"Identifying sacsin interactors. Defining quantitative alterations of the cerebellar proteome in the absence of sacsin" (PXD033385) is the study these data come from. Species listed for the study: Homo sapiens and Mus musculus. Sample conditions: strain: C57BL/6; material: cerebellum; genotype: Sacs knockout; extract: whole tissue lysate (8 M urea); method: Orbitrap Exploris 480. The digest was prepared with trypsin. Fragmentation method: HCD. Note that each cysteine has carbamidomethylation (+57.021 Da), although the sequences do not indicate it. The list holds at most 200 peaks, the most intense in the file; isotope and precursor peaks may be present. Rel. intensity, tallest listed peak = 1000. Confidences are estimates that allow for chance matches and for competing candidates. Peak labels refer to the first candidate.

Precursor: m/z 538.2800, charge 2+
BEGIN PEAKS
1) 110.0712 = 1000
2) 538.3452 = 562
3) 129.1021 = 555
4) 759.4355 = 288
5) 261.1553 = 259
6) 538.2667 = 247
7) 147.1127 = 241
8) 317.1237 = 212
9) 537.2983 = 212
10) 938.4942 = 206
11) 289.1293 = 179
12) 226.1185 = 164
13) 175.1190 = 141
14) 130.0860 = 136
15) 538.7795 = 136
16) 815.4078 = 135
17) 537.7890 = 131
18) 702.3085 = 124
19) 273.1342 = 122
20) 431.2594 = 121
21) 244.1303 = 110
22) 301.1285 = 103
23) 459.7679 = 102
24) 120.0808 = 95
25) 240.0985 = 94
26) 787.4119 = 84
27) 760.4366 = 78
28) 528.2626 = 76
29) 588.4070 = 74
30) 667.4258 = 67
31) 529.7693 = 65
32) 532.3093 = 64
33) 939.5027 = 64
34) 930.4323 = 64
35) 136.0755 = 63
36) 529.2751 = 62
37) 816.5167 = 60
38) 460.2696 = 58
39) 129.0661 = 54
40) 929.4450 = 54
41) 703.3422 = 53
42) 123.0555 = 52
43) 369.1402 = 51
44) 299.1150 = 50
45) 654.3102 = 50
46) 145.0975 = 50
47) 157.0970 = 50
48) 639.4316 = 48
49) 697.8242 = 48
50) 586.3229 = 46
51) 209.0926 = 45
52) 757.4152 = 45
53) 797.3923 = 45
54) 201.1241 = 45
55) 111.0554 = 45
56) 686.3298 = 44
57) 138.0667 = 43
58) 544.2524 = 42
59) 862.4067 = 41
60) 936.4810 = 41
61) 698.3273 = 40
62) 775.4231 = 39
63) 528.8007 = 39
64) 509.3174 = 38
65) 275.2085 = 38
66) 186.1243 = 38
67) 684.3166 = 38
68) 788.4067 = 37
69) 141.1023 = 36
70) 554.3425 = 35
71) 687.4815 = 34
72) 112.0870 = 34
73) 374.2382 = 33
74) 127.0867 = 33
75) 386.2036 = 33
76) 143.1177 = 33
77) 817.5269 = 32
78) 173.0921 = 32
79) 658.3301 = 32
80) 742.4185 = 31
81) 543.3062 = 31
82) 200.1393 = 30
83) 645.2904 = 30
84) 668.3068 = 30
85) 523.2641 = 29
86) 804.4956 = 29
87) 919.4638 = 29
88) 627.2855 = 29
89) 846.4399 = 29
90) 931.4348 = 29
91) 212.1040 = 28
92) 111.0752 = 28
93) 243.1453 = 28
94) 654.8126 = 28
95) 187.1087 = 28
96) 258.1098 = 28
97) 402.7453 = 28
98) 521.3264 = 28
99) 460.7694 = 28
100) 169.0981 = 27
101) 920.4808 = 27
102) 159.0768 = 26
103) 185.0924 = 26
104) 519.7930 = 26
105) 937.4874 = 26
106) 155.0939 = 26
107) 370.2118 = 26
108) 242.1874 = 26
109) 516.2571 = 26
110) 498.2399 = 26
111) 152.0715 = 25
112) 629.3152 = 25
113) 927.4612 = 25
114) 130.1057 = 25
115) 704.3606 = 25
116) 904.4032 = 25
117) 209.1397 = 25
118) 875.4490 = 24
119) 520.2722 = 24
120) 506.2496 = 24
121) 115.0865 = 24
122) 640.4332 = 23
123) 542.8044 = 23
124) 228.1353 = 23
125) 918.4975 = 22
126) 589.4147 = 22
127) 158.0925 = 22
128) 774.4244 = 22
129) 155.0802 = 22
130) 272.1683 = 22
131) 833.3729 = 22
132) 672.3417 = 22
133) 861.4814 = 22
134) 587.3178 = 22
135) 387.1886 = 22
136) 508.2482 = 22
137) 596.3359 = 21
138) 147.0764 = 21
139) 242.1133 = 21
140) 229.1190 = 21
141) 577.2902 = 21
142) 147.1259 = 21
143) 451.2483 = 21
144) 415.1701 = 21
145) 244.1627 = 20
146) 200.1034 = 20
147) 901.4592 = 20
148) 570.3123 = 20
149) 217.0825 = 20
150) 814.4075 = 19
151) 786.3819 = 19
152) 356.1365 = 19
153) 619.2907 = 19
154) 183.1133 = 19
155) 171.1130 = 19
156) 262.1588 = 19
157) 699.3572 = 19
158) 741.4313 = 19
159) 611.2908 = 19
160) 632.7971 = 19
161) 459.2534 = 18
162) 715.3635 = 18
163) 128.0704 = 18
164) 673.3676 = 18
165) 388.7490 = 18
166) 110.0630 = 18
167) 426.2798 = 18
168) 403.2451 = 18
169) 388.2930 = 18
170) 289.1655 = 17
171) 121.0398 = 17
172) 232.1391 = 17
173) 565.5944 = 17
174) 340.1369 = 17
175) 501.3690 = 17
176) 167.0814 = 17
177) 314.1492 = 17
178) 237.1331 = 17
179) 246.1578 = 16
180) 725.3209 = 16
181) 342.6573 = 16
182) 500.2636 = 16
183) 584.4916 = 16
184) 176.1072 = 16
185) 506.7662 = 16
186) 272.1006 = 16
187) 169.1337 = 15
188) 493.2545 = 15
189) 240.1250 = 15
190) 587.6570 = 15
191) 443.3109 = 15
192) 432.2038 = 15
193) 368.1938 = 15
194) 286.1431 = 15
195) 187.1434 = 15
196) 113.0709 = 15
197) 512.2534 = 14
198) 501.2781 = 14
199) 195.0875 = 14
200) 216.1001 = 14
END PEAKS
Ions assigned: nothing assigned
Putative peptide: no peptide assigned
Observed mass: 1074.545 Da